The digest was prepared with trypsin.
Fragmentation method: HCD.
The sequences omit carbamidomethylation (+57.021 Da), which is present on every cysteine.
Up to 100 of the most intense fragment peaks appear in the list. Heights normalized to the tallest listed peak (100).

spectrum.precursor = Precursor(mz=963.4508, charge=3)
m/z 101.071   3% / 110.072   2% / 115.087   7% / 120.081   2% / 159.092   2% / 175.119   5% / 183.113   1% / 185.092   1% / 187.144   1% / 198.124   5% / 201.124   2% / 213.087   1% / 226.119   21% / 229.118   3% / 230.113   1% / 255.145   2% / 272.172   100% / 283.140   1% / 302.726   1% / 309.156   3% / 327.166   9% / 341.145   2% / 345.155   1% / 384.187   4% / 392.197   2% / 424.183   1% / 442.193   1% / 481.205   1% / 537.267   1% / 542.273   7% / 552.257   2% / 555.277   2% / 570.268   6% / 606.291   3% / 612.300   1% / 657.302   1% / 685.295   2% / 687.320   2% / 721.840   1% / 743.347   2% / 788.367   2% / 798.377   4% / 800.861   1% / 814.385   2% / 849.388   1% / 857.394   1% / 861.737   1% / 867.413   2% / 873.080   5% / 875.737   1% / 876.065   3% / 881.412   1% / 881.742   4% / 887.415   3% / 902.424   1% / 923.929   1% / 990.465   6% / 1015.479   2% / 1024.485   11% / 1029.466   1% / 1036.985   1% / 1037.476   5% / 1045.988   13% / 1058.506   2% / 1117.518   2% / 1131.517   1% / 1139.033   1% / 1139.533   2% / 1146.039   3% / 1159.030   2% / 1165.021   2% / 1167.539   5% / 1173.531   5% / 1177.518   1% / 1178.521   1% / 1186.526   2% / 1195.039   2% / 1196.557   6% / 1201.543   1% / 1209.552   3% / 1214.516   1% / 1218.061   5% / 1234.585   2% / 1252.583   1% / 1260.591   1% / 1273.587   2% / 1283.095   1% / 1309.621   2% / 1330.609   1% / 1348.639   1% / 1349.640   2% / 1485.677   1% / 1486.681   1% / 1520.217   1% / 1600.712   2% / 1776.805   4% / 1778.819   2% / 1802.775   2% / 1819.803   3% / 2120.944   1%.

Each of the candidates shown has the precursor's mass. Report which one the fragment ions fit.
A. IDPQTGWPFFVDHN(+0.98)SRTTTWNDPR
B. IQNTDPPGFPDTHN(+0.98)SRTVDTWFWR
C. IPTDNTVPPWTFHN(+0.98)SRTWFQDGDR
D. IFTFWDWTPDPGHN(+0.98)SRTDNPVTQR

A, which is IDPQTGWPFFVDHN(+0.98)SRTTTWNDPR.

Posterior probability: 99%
Annotation: y2+ at 272.172, internal PQ at 226.119, y17++ at 1045.988, b9-H2O+ at 1024.485, internal PQT at 327.166, internal PQTGW at 570.268, y8+ at 990.465, y17-NH3++ at 1037.476, y1+ at 175.119, y20++ at 1218.061, internal PQ-CO at 198.124, y19++ at 1167.539, internal PQTG at 384.187, b7+ at 798.377, internal PQT-H2O at 309.156, y20-NH3++ at 1209.552, y22+++ at 887.415, imm(Q) at 101.071, b2+ at 229.118, internal PFFVD at 606.291, y12++ at 743.347, imm(W) at 159.092, a2+ at 201.124, y18++ iso1 at 1139.533, y6+ at 788.367, internal DPQ at 341.145, y2-NH3+ at 255.145, imm(F) at 120.081, y13+ at 1600.712, y5+ at 687.320, internal PFF at 392.197, imm(H) at 110.072, y19-NH3++ at 1159.030, b5+ at 555.277, y21-NH3++ at 1273.587, y22++ at 1330.609, internal QT at 230.113, b6+ at 612.300, internal DP-CO at 185.092, y17-H2O++ at 1036.985, y18++ at 1139.033, b5-H2O+ at 537.267, internal DPQT at 442.193, y12+ iso1 at 1486.681, y12+ at 1485.677, internal TGW at 345.155, internal DP at 213.087, y15++ at 923.929, y13++ at 800.861